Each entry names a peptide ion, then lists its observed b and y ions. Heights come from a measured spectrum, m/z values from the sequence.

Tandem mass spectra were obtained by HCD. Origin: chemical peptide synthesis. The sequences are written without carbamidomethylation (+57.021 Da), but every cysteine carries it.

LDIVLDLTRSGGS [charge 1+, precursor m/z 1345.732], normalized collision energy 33
229.118 : 6 "b2"
342.202 : 30 "b3"
441.271 : 23 "b4"
463.226 : 7 "y5"
554.355 : 6 "b5"
564.274 : 4 "y6"
669.382 : 17 "b6"
677.358 : 100 "y7"
792.385 : 10 "y8"
1004.537 : 7 "y10"
1039.615 : 14 "b9"
1117.621 : 92 "y11"
1240.690 : 8 "b12"

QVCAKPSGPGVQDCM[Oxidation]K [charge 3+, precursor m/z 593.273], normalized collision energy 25
147.113 : 3 "y1"
228.134 : 16 "b2"
294.148 : 2 "y2"
349.136 : 8 "y5^2+"
388.165 : 2 "b3"
398.670 : 7 "y6^2+"
454.179 : 10 "y3"
475.707 : 34 "y8^2+"
491.742 : 1 "b10^2+"
504.218 : 9 "y9^2+"
541.277 : 2 "b11^2+"
569.206 : 22 "y4"
596.260 : 22 "y11^2+"
605.306 : 1 "b12^2+"
660.308 : 19 "y12^2+"
695.826 : 31 "y13^2+"
697.264 : 45 "y5"
775.842 : 100 "y14^2+"
796.333 : 6 "y6"
825.376 : 9 "y15^2+"
853.354 : 17 "y7"
950.407 : 3 "y8"
1007.428 : 2 "y9"
1191.513 : 5 "y11"

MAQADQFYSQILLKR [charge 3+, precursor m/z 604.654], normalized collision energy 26
175.119 : 5 "y1"
203.085 : 22 "b2"
303.214 : 3 "y2"
331.143 : 15 "b3"
402.181 : 4 "b4"
416.298 : 6 "y3"
429.282 : 5 "y7^2+"
510.814 : 11 "y8^2+"
517.208 : 2 "b5"
529.382 : 9 "y4"
584.348 : 15 "y9^2+"
642.466 : 5 "y5"
645.266 : 2 "b6"
648.377 : 17 "y10^2+"
705.891 : 40 "y11^2+"
741.409 : 100 "y12^2+"
770.525 : 4 "y6"
792.334 : 3 "b7"
805.438 : 92 "y13^2+"
840.957 : 81 "y14^2+"
857.557 : 14 "y7"
1020.620 : 9 "y8"
1167.688 : 5 "y9"

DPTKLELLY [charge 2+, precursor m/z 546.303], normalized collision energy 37
182.081 : 100 "y1"
213.087 : 11 "b2"
295.165 : 23 "y2"
314.135 : 16 "b3"
342.682 : 2 "b6^2+"
399.224 : 4 "b7^2+"
442.230 : 15 "b4"
537.292 : 19 "y4"
555.314 : 21 "b5"
650.376 : 2 "y5"
684.356 : 51 "b6"
778.471 : 2 "y6"
797.440 : 48 "b7"
879.519 : 2 "y7"
910.524 : 4 "b8"

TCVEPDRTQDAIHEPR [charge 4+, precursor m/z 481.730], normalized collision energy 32
175.119 : 7 "y1"
262.086 : 23 "b2"
269.640 : 24 "y4^2+"
272.172 : 39 "y2"
326.182 : 3 "y5^2+"
361.154 : 3 "b3"
361.701 : 6 "y6^2+"
401.214 : 9 "y3"
419.214 : 1 "y7^2+"
446.557 : 1 "y11^3+"
478.908 : 49 "y12^3+"
521.922 : 11 "y13^3+"
533.767 : 2 "y9^2+"
538.273 : 29 "y4"
554.945 : 15 "y14^3+"
587.249 : 2 "b5"
601.759 : 2 "b10^2+"
608.288 : 10 "y15^3+"
611.818 : 5 "y10^2+"
651.357 : 5 "y5"
669.331 : 3 "y11^2+"
717.858 : 100 "y12^2+"
722.394 : 6 "y6"
782.379 : 23 "y13^2+"
831.913 : 2 "y14^2+"
837.421 : 2 "y7"

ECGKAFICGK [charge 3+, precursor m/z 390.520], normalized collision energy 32
147.113 : 17 "y1"
182.586 : 2 "y3^2+"
204.134 : 36 "y2"
239.128 : 1 "y4^2+"
364.165 : 100 "y3"
412.228 : 3 "y7^2+"
440.739 : 6 "y8^2+"
477.249 : 40 "y4"
520.754 : 5 "y9^2+"
624.317 : 17 "y5"
695.354 : 26 "y6"

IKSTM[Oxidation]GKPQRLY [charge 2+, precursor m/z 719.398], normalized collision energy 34
182.081 : 8 "y1"
242.186 : 21 "b2"
329.218 : 8 "b3"
451.266 : 6 "y3"
504.768 : 5 "y8^2+"
555.292 : 13 "y9^2+"
572.319 : 6 "b10^2+"
577.301 : 4 "b5"
598.808 : 33 "y10^2+"
662.856 : 46 "y11^2+"
676.378 : 100 "y5"
762.418 : 9 "b7"
804.473 : 8 "y6"
861.494 : 28 "y7"
1008.530 : 13 "y8"
1109.577 : 8 "y9"
1196.609 : 22 "y10"

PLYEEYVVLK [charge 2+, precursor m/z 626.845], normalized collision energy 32
147.113 : 33 "y1"
211.144 : 82 "b2"
260.197 : 33 "y2"
359.265 : 31 "y3"
374.207 : 15 "b3"
458.334 : 10 "y4"
503.250 : 13 "b4"
521.776 : 2 "y8^2+"
621.397 : 14 "y5"
632.293 : 12 "b5"
750.440 : 19 "y6"
795.356 : 21 "b6"
879.482 : 38 "y7"
894.424 : 18 "b7"
993.493 : 8 "b8"
1042.546 : 100 "y8"
1155.630 : 33 "y9"

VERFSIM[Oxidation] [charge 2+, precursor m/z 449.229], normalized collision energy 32
166.053 : 100 "y1"
229.118 : 6 "b2"
279.137 : 9 "y2"
310.164 : 3 "b5^2+"
385.219 : 13 "b3"
532.288 : 5 "b4"
619.320 : 57 "b5"
669.339 : 11 "y5"
732.404 : 35 "b6"
798.381 : 16 "y6"

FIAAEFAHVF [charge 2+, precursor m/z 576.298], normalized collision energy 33
166.086 : 26 "y1"
261.160 : 99 "b2"
265.155 : 9 "y2"
332.197 : 29 "b3"
402.214 : 65 "y3"
473.251 : 22 "y4"
532.277 : 5 "b5"
620.319 : 20 "y5"
749.362 : 16 "y6"
820.399 : 26 "y7"
891.436 : 100 "y8"
1004.520 : 7 "y9"

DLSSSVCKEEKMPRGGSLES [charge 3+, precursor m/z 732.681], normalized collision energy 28
106.050 : 17 "y1"
229.118 : 29 "b2"
235.092 : 3 "y2"
316.150 : 8 "b3"
531.274 : 3 "y10^2+"
595.795 : 8 "y11^2+"
660.317 : 4 "y12^2+"
697.818 : 8 "b12^2+"
724.364 : 9 "y13^2+"
802.405 : 19 "y8"
804.379 : 10 "y14^2+"
853.914 : 8 "y15^2+"
897.430 : 18 "y16^2+"
924.933 : 3 "b17^2+"
933.446 : 7 "y9"
940.946 : 31 "y17^2+"
981.475 : 28 "b18^2+"
984.462 : 100 "y18^2+"
1006.451 : 5 "b9"
1045.996 : 30 "b19^2+"
1061.541 : 2 "y10"
1135.494 : 3 "b10"

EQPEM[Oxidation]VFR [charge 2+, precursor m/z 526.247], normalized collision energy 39
175.119 : 94 "y1"
258.108 : 29 "b2"
322.187 : 65 "y2"
397.697 : 71 "y6^2+"
421.256 : 65 "y3"
568.291 : 53 "y4"
697.334 : 71 "y5"
794.387 : 100 "y6"

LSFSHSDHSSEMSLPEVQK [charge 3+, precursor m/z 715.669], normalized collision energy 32
147.113 : 14 "y1"
201.123 : 15 "b2"
275.171 : 17 "y2"
300.671 : 7 "y5^2+"
357.213 : 1 "y6^2+"
374.240 : 16 "y3"
456.204 : 13 "b8^2+"
499.720 : 12 "b9^2+"
503.282 : 2 "y4"
543.236 : 8 "b10^2+"
572.283 : 1 "b5"
600.335 : 100 "y5"
607.757 : 42 "b11^2+"
673.278 : 17 "b12^2+"
713.419 : 15 "y6"
716.794 : 22 "b13^2+"
773.336 : 7 "b14^2+"
774.342 : 11 "b7"
787.362 : 8 "y14^2+"
800.451 : 34 "y7"
821.862 : 2 "b15^2+"
855.891 : 11 "y15^2+"
886.383 : 5 "b16^2+"
899.407 : 11 "y16^2+"
911.401 : 7 "b8"
931.492 : 21 "y8"
972.941 : 9 "y17^2+"
998.433 : 3 "b9"
1016.457 : 11 "y18^2+"
1060.534 : 8 "y9"
1085.465 : 2 "b10"
1147.566 : 11 "y10"
1214.507 : 5 "b11"
1234.598 : 5 "y11"
1345.548 : 5 "b12"
1432.580 : 2 "b13"